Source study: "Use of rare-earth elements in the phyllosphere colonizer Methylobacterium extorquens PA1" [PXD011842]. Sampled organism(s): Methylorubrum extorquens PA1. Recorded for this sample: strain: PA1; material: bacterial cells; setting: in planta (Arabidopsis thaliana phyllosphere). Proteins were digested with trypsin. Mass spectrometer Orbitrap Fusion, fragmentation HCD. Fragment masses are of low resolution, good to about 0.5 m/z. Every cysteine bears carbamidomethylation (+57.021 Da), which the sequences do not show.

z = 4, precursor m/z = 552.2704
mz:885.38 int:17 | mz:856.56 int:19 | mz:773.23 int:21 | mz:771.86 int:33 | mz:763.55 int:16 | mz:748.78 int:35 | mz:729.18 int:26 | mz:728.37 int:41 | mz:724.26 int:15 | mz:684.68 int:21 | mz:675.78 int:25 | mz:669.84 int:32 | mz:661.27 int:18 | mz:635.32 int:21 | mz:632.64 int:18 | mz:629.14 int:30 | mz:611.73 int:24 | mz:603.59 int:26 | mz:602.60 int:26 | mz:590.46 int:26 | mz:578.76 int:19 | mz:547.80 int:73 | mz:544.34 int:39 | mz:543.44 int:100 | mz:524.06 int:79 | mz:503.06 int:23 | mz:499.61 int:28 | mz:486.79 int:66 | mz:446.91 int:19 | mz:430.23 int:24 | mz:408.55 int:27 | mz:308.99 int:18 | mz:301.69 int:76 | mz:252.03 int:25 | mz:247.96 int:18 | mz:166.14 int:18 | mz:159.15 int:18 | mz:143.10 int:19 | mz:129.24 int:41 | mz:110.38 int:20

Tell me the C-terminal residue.
Arginine (R).

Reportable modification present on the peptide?
None.

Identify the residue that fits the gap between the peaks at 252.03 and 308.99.
Taking the difference yields 56.96, in agreement with glycine (G), residue mass 57.02.

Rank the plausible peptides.
1. GGHGEGSESADHLIAADGTLRR	near certain

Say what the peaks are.
y2^2+ 166.14; b3 252.03; y5^2+ 301.69; b4 308.99; y11^3+ 408.55; y8^2+ 430.23; y12^3+ 446.91; y9^2+ 486.79; y14^3+ 499.61; y10^2+ 543.44; p-H2O^4+ 547.80; y17^3+ 590.46; y11^2+ 611.73; y12^2+ 669.84; y14^2+ 748.78; y16^2+ 856.56; y17^2+ 885.38

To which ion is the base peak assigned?
The annotation at m/z 543.44 is y10^2+, which stands for the last 10 residues (LIAADGTLRR), charge 2+.

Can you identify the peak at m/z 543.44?
Peak m/z 543.44 -> y10^2+: the last 10 residues (LIAADGTLRR), charge 2+.

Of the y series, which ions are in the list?
y2, y5, y8, y9, y10, y11, y12, y14, y16 and y17.

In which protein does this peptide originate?
hydroxymethylpyrimidine kinase (thiD, A0A2N9AJC6), residues 177 to 198.